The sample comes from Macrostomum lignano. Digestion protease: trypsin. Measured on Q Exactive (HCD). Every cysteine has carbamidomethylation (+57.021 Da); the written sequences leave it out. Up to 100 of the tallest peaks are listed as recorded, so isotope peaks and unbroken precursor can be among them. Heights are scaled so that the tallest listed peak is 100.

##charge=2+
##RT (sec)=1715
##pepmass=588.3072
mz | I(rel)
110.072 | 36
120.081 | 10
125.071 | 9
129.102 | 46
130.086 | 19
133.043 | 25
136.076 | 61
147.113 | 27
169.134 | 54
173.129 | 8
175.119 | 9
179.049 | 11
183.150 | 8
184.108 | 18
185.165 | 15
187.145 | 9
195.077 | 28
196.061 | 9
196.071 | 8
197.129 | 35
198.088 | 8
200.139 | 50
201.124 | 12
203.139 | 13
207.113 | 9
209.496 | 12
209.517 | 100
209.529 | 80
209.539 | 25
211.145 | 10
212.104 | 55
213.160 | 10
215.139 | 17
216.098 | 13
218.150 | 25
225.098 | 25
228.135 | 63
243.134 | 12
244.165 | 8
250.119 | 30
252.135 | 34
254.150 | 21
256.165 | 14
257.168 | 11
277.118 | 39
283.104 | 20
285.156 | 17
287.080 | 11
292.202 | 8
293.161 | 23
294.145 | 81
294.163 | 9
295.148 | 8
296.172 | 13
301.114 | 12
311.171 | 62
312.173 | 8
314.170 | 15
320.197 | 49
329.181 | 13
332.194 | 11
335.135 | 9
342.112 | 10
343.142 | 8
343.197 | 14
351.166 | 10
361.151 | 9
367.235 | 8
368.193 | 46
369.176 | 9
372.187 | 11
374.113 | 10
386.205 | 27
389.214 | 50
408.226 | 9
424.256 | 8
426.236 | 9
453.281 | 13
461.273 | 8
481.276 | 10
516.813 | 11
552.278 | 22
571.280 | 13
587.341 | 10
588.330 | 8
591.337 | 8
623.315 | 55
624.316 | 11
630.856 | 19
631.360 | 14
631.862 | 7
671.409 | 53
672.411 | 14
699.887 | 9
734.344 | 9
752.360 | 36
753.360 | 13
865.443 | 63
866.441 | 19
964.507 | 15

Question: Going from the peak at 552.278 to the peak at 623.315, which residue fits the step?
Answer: The residue mass of alanine (A) is 71.037, which matches the gap of 71.037.

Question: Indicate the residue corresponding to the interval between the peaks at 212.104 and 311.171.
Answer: With a residue mass of 99.068, valine (V) matches the gap of 99.067.

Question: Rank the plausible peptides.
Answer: {"NPVLEAYGNAK": "99%"}

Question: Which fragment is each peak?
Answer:
147.11 → y1
218.15 → y2
332.19 → y3
389.21 → y4
552.28 → y5
623.32 → y6
752.36 → y7
865.44 → y8
964.51 → y9
212.10 → b2
311.17 → b3
424.26 → b4
129.10 → y1-H2O
130.09 → y1-NH3
200.14 → y2-H2O
201.12 → y2-NH3
372.19 → y4-NH3
734.34 → y7-H2O
195.08 → b2-NH3
293.16 → b3-H2O
294.15 → b3-NH3
184.11 → a2
314.17 → int(LEA)
335.14 → int(YGN)
136.08 → imm Y
294.16 → b3-H2O+i
295.15 → b3-NH3+i
312.17 → b3+i
624.32 → y6+i
753.36 → y7+i
866.44 → y8+i

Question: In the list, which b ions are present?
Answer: b2, b3 and b4.

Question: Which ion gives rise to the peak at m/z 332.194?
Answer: The signal at m/z 332.194 corresponds to y3, namely the last 3 residues (NAK), charge 1+.

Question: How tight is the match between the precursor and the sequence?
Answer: Error in ppm: +1.4 (calculated m/z 588.3064).